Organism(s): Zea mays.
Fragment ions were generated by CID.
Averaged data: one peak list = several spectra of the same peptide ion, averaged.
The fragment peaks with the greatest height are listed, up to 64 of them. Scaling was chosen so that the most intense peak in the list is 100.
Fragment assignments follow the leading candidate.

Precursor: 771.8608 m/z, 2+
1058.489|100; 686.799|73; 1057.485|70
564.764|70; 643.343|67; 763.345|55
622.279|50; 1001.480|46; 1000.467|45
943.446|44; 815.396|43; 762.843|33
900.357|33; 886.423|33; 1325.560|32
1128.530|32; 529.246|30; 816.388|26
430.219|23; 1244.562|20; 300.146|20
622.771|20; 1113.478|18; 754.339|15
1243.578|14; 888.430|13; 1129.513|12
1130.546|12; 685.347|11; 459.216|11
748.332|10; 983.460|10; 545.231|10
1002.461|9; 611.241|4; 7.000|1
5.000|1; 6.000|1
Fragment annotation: 430.219: y4; 643.343: y6 +GR; 815.396: y8 +GD; 886.423: y9 +A; 943.446: y10 +G; 1000.467: y11 +G; 1057.485: y12 +G; 529.246: y12++; 1128.530: y13 +A; 564.764: y13++; 622.279: y14++ +D; 686.799: y15++ +E; 300.146: b3 +GLE; 900.357: b11; 1113.478: b13 +GR; 1325.560: b15 +PD; 762.843: p-H2O++; 763.345: p-NH3++; 622.771: y14++ M+1; 816.388: y8 M+1; 1001.480: y11 M+1
Leading candidate: GLEDAGGGAGDGRPDAK
Match probability: 0.99
Molecular formula: C61H99N21O26
Share of listed intensity explained: 77%
Backbone bonds with an ion: 11 of 16
Order taken from the database: G1-L2, G10-D11, G12-R13, P14-D15, A16-K17